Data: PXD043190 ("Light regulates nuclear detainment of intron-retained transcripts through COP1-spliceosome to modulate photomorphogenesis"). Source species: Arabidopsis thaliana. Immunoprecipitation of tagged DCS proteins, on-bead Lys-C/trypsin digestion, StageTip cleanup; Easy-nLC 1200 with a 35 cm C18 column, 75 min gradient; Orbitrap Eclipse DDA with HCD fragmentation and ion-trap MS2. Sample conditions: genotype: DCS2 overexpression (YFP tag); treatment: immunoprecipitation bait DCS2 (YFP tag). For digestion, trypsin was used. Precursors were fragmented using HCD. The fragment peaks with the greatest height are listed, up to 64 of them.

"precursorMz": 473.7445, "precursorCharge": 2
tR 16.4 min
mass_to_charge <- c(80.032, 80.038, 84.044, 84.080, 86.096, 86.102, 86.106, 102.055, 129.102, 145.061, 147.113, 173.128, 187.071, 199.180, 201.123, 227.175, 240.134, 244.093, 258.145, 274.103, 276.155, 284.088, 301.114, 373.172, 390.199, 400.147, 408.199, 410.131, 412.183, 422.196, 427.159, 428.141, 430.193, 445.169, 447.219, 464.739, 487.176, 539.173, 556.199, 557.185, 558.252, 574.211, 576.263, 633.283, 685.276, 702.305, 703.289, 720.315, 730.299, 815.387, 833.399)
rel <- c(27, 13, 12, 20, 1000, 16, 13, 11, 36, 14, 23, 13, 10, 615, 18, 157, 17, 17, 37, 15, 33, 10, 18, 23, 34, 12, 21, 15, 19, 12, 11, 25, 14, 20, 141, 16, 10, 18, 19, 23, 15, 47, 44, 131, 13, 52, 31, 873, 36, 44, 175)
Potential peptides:
1. ILSGEGNEK - 0.99
Mods: none; Precursor mass error: -2.4 ppm; Bonds covered: 8 of 8; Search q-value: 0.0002; Observed mass: 945.474 Da; Peptide ends: one end was not made by the enzyme; Order not shown by the fragments: none
Ions assigned: 86.096 (immonium L/I) | 720.315 (y(7)) | 199.180 (a(2)) | 833.399 (y(8)) | 227.175 (b(2)) | 447.219 (y(4)) | 633.283 (y(6)) | 702.305 (y(7)-H2O) | 576.263 (y(5)) | 815.387 (y(8)-H2O) | 258.145 (y(2)-H2O) | 129.102 (y(1)-H2O) | 390.199 (y(3)) | 276.155 (y(2)) | 703.289 (y(7)-NH3) | 147.113 (y(1)) | 373.172 (y(3)-NH3) | 408.199 (y(8)-H2O 2+) | 84.080 (immonium K-NH3) | 301.114 (int EGN) | 201.123 (int LS) | 244.093 (int NE) | 464.739 (p-H2O 2+) | 274.103 (int SGE) | 558.252 (y(5)-H2O) | 430.193 (y(4)-NH3) | 145.061 (int SG) | 173.128 (int LS-CO) | 84.044 (immonium E-H2O) | 102.055 (immonium E) | 187.071 (int GE)